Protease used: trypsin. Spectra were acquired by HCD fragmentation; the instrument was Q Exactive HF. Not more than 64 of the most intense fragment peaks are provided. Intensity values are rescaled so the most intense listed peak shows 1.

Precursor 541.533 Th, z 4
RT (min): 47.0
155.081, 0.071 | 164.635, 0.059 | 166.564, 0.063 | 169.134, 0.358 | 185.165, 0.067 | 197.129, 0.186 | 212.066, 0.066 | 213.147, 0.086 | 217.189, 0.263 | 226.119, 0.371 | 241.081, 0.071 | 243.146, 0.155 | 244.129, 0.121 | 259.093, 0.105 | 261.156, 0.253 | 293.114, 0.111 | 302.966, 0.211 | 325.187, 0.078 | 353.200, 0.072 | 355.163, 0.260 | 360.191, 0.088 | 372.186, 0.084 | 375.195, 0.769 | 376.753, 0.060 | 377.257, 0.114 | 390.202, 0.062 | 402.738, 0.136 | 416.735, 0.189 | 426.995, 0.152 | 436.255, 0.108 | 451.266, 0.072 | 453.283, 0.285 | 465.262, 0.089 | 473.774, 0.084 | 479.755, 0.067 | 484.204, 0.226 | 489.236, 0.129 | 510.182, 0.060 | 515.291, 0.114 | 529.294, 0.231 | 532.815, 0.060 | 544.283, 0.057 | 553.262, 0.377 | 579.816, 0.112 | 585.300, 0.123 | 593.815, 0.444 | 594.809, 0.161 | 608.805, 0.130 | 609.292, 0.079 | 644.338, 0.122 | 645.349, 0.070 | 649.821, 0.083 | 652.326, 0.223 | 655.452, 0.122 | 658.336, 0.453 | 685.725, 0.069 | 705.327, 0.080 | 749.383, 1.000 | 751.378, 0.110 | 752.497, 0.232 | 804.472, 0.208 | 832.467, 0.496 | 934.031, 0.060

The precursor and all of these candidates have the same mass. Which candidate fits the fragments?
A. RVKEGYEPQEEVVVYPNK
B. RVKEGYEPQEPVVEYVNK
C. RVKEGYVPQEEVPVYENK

The answer is C, RVKEGYVPQEEVPVYENK. b and y ions with a match: 3 for A, 4 for B and 13 for C.

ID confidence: 0.99
Fragment assignments:
y_6: 749.38
y_6(2+): 375.20
b_7: 832.47
b_11(2+): 658.34
b_10(2+): 593.82
y_4: 553.26
internal-PQ: 226.12
internal-VP-28: 169.13
internal-PQE: 355.16
y_2: 261.16
b_9(2+): 529.29
internal-PQEE: 484.20
y_5: 652.33
a_7: 804.47
b_7(2+): 416.74
internal-VP: 197.13
y_2-18: 243.15
internal-PVYE: 489.24
b_10-17(2+): 585.30
y_2-17: 244.13
internal-YE: 293.11
internal-EE: 259.09
b_8(2+): 465.26
internal-YVP: 360.19
y_3-18: 372.19
b_11-17(2+): 649.82
y_10-17(2+): 609.29
internal-VPQ: 325.19
b_9(3+): 353.20
internal-EE-18: 241.08
y_3: 390.20